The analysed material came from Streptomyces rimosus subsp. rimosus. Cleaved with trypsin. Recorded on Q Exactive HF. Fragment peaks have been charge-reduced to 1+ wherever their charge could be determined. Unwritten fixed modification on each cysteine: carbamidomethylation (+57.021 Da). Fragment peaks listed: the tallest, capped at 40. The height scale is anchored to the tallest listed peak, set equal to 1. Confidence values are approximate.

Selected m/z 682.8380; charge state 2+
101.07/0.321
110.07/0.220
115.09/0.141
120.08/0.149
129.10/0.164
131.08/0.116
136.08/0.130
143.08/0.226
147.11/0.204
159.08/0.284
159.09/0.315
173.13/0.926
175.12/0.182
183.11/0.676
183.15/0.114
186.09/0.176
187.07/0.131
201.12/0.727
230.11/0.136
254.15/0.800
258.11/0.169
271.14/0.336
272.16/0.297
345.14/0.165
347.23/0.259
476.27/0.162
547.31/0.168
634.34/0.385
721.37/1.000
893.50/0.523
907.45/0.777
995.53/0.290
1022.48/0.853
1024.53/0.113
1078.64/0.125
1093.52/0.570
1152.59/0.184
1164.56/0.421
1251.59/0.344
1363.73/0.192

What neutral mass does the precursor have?
Take the m/z, subtract 1.00728, multiply what remains by 2, and you get 1363.661 Da.

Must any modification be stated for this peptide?
No, nothing to report.

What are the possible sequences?
LSAADWSSAESLK
Confidence in the match: very strong

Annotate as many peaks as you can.
721.37 y7, 173.13 a2, 1022.48 y9, 254.15 b3-H2O, 907.45 y8, 201.12 b2, 183.11 b2-H2O, 1093.52 y10, 1164.56 y11, 634.34 y6, 1251.59 y12, 159.09 imm W, 272.16 b3, 159.08 int SA, 347.23 y3, 143.08 int AA, 147.11 y1, 258.11 int AAD, 547.31 y5, 345.14 int SAAD, 129.10 y1-H2O, 476.27 y4, 115.09 int AA-CO, 230.11 int SAA, 187.07 int AD, 131.08 int SA-CO

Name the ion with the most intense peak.
The signal at m/z 721.37 corresponds to y7, namely the last 7 residues (SSAESLK), charge 1+.

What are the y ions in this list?
y1, y3, y4, y5, y6, y7, y8, y9, y10, y11 and y12.